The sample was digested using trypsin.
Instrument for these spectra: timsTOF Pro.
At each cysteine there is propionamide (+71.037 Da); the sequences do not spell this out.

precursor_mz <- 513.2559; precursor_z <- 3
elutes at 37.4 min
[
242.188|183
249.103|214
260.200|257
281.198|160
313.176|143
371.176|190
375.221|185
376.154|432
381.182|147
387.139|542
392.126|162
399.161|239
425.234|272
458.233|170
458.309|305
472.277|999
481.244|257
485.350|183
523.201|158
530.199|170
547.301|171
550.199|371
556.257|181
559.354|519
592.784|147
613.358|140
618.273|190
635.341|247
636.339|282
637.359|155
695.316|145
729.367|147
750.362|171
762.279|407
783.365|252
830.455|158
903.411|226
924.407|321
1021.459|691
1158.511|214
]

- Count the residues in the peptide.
  It contains 12 residues.

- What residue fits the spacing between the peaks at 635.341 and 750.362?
  The match is aspartate (D): gap 115.021, residue mass 115.027.

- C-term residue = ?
  Lysine (K).

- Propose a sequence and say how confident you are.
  {"CTLKPCDYPDIK": "99%"}

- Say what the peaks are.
  y2+ 260.200
y3+ 375.221
y4+ 472.277
y5+ 635.341
y6+ 750.362
y7+ 924.407
y8+ 1021.459
b7+ 903.411
y2-H2O+ 242.188
b3-H2O+ 371.176
internal-PCDY 550.199
internal-PCDYPD 762.279

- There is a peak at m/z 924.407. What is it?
  The m/z 924.407 peak is y7+, meaning the last 7 residues (CDYPDIK), charge 1+.

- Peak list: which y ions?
  y2, y3, y4, y5, y6, y7 and y8.